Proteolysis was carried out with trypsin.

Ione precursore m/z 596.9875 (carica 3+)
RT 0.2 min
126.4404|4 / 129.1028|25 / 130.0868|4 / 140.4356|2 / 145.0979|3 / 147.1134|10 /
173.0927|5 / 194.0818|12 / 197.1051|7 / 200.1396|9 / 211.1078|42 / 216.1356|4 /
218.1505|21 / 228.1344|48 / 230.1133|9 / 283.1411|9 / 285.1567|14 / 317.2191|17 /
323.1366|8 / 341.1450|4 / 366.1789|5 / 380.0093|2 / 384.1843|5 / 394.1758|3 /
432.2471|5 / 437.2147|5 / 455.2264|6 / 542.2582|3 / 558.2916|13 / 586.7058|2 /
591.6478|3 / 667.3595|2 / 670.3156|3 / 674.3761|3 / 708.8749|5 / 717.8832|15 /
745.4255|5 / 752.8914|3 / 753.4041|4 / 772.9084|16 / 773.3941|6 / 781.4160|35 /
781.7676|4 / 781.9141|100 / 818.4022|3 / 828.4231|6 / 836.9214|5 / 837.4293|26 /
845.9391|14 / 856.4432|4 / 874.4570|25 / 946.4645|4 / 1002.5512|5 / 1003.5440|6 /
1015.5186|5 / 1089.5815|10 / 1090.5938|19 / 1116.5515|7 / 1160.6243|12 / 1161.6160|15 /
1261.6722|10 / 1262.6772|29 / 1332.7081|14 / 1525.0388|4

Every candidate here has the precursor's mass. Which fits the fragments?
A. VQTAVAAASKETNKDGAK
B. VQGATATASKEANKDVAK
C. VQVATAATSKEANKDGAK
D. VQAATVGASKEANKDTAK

B
Matched b and y ions: 4 for A, 17 for B, 4 for C and 4 for D.

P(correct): 0.99
Explained peaks:
ion	m/z
y1-H2O	129.1028
y1-NH3	130.0868
int. AT-CO	145.0979
y1	147.1134
int. AT	173.0927
a2	200.1396
b2-NH3	211.1078
int. SK	216.1356
y2	218.1505
b2	228.1344
int. GAT	230.1133
b3	285.1567
y3	317.2191
y4	432.2471
b12++	558.2916
y6	674.3761
y14-NH3++	708.8749
y7	745.4255
y15++	752.8914
y16-NH3++	772.9084
y16++	781.4160
y17-NH3++	836.9214
y8-H2O	856.4432
y8	874.4570
y9	1002.5512
y10	1089.5815
y11	1160.6243
y12	1261.6722
y13	1332.7081